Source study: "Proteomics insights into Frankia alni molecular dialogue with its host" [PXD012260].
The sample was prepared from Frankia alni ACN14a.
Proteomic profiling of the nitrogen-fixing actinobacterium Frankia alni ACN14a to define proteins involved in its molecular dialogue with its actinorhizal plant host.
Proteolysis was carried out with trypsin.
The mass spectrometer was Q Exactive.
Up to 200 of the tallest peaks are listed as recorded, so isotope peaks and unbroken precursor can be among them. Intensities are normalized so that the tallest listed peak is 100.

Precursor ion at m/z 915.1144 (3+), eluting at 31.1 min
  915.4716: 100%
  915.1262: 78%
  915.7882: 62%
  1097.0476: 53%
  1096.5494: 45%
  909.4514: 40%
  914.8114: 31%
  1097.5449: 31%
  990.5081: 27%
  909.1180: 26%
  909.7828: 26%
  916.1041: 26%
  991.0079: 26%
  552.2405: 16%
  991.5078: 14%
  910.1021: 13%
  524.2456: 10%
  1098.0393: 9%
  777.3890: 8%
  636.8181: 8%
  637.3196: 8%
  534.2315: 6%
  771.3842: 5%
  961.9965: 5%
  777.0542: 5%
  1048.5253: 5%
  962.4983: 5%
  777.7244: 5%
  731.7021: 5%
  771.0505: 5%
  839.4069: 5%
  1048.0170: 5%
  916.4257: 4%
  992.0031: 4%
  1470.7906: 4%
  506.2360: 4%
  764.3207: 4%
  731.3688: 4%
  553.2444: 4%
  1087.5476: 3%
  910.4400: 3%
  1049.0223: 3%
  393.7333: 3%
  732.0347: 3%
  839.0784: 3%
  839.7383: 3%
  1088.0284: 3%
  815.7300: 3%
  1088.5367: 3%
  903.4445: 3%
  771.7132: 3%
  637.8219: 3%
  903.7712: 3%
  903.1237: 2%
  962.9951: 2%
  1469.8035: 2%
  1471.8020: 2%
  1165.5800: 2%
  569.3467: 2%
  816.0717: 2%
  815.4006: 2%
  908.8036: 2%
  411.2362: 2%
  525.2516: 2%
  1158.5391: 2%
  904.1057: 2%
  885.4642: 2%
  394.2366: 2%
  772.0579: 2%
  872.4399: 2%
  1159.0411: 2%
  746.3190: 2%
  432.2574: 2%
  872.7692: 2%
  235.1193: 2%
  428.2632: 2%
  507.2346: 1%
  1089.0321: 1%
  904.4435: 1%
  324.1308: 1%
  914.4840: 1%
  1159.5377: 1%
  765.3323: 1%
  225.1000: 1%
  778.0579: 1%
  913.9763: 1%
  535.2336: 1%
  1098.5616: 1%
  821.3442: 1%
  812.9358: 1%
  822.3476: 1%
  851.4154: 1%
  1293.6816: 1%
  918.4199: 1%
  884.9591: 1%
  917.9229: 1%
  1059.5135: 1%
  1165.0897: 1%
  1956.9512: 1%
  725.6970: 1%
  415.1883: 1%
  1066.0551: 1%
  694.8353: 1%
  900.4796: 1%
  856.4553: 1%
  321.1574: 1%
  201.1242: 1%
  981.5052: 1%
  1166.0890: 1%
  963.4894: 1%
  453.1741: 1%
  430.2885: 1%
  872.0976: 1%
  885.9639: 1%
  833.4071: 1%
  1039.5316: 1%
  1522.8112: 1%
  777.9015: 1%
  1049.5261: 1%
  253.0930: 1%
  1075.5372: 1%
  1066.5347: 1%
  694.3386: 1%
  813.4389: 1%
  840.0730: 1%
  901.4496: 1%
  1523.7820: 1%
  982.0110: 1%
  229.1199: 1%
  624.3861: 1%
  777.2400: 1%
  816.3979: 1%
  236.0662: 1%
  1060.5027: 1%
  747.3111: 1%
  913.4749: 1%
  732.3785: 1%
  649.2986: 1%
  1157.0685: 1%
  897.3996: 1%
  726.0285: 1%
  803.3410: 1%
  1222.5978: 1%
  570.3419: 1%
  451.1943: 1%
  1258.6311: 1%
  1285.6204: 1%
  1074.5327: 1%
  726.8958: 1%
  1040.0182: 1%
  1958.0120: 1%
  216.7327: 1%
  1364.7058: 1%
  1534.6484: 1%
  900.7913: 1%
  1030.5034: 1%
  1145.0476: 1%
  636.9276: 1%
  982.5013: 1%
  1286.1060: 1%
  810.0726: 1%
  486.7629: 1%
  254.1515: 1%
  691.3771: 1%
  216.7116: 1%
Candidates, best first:
* EVADHPDGPGGSATAATSGRPGMPVPGVR	very strong
Modifications: none; Calculated monoisotopic mass: 2742.3144 Da; Precursor mass error: +2.5 ppm; Intensity explained: 49%; Bond coverage: 17 of 28; Residues whose order the peaks leave open: A13-T14, A16-R20, P21-M23, P24-V25, P26-R29
Assigned peaks:
201.1242 a2
225.1000 DH-CO internal
229.1199 b2
235.1193 HP internal
253.0930 DH internal
254.1515 VPG internal
324.1308 ADH internal
411.2362 y4-NH3
415.1883 b4
428.2632 y4
524.2456 a5
525.2516 a5 iso1
534.2315 b5-H2O
535.2336 b5-H2O iso1
552.2405 b5
553.2444 b5 iso1
624.3861 y6
649.2986 b6
691.3771 y14++
726.8958 y15++
746.3190 b7-H2O
764.3207 b7
803.3410 b8-H2O
812.9358 y17++
813.4389 y17++ iso1
815.4006 y26+++
815.7300 y26+++ iso1
816.0717 y26+++ iso2
821.3442 b8
822.3476 b8 iso1
839.0784 y27+++
839.4069 y27+++ iso1
839.7383 y27+++ iso2
840.0730 y27+++ iso3
856.4553 y18++
872.0976 y28+++
872.4399 y28+++ iso1
872.7692 y28+++ iso2
884.9591 y19++
885.4642 y19++ iso1
885.9639 y19++ iso2
909.1180 parent-H2O+++
909.4514 parent-H2O+++ iso1
909.7828 parent-H2O+++ iso2
913.4749 y20++
917.9229 b20++
918.4199 b20++ iso1
961.9965 y21++
962.4983 y21++ iso1
962.9951 y21++ iso2
963.4894 y21++ iso3
981.5052 y22-H2O++
982.0110 y22-H2O++ iso1
990.5081 y22++
991.0079 y22++ iso1
991.5078 y22++ iso2
992.0031 y22++ iso3
1039.5316 y23-NH3++
1048.0170 y23++
1048.5253 y23++ iso1
1049.0223 y23++ iso2
1049.5261 y23++ iso3
1087.5476 y24-H2O++
1088.0284 y24-NH3++
1088.5367 y24-NH3++ iso1
1089.0321 y24-NH3++ iso2
1096.5494 y24++
1097.0476 y24++ iso1
1097.5449 y24++ iso2
1098.0393 y24++ iso3
1158.5391 b25++
1159.0411 b25++ iso1
1159.5377 b25++ iso2
1165.0897 y25++
1222.5978 y26++
1293.6816 y13-NH3
1364.7058 y14-NH3